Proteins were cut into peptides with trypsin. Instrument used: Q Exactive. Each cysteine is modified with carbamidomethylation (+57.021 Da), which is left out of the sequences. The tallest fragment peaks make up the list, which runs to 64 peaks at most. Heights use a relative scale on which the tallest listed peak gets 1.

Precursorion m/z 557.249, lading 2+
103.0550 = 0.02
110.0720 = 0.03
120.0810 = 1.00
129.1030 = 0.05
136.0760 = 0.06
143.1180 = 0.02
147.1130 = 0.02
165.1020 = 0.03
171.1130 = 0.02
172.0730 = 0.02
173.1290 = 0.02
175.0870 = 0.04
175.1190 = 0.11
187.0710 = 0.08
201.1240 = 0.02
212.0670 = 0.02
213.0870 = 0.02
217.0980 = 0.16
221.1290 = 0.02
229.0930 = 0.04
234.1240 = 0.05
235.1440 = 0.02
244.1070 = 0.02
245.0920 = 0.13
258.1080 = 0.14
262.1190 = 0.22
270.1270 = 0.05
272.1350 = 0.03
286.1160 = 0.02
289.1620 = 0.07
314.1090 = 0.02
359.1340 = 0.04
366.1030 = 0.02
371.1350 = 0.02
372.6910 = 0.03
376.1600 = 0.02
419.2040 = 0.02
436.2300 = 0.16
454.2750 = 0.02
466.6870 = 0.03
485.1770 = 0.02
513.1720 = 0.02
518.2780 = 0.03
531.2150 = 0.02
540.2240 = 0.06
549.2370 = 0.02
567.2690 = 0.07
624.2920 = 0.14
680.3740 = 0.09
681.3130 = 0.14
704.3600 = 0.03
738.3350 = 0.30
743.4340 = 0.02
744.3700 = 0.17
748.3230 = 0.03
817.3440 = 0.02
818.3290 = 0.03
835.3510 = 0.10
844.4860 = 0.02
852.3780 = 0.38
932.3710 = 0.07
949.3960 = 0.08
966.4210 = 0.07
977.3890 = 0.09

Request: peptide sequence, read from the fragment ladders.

Precursor neutral mass is 1112.483 Da (m/z 557.249, charge state 2+).

We read the y series from the C-terminus, starting from water plus a proton (19.018):
y1 175.1190: +156.1012 = R
y2 289.1620: +114.0430 = N
y3 436.2300: +147.0680 = F
y4 567.2690: +131.0390 = M
y5 624.2920: +57.0230 = G
y6 681.3130: +57.0210 = G
y7 738.3350: +57.0220 = G
y8 852.3780: +114.0430 = N
y9 966.4210: +114.0430 = N
Last y -> MH+ (whole peptide): 147.07 = F

Beginning at a proton (1.007), read the b ions from the N-terminus:
b2 262.1190: +261.1117 = maybe F + N; order not shown
b3 376.1600: +114.0410 = N

The matched peptide reads FNNGGGMFNR and has a calculated mass of 1112.482 Da.

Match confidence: 0.99
Annotation: 120.0810 (immonium F); 172.0730 (internal NG); 175.1190 (y1); 229.0930 (internal NN); 234.1240 (a2); 244.1070 (b2-H2O); 245.0920 (b2-NH3); 262.1190 (b2); 272.1350 (y2-NH3); 286.1160 (internal NNG); 289.1620 (y2); 359.1340 (b3-NH3); 376.1600 (b3); 419.2040 (y3-NH3); 436.2300 (y3); 567.2690 (y4); 624.2920 (y5); 681.3130 (y6); 738.3350 (y7); 835.3510 (y8-NH3); 852.3780 (y8); 949.3960 (y9-NH3); 966.4210 (y9)